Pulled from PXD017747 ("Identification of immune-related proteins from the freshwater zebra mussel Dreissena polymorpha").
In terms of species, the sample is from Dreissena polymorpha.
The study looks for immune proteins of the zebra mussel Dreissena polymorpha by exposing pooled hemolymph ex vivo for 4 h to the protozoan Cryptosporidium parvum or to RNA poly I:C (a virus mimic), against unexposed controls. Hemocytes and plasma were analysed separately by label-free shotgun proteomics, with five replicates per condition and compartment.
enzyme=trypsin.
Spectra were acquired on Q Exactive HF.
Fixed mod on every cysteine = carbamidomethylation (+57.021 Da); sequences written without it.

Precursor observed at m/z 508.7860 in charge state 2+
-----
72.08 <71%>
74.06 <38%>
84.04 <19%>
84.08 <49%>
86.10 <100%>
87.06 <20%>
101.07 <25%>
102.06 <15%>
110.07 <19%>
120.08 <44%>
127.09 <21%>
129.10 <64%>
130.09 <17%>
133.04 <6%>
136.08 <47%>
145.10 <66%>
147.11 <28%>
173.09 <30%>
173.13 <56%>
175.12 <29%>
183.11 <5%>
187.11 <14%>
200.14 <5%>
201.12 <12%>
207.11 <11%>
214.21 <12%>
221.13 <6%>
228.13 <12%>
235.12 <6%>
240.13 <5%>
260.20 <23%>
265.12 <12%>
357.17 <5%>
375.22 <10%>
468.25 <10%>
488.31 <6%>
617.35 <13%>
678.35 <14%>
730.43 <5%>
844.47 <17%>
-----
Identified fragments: 147.11 y1 +K, 260.20 y2 +L, 375.22 y3 +D, 488.31 y4 +I, 617.35 y5 +E, 730.43 y6 +L, 844.47 y7 +N, 173.09 b2 +TA, 129.10 y1-H2O, 130.09 y1-NH3, 74.06 a1, 145.10 a2, 357.17 NLE internal, 84.04 imm E-H2O, 84.08 imm K-NH3, 86.10 imm L/I, 87.06 imm N, 102.06 imm E
Peptide: TANLEIDLK
How sure: confident, 99%
Alternative assignments: none
PTMs: none
Theoretical neutral mass: 1015.5550 Da
Precursor mass error: +2.4 ppm
Explained intensity: 54%
Bond coverage: 7 of 8
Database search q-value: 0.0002
From protein: Uncharacterized protein (DPMN_138111, A0A9D4JGZ5)
Location: 113-121
Species: Dreissena polymorpha
Observed mass: 1015.557 Da
Order taken from the database: T1-A2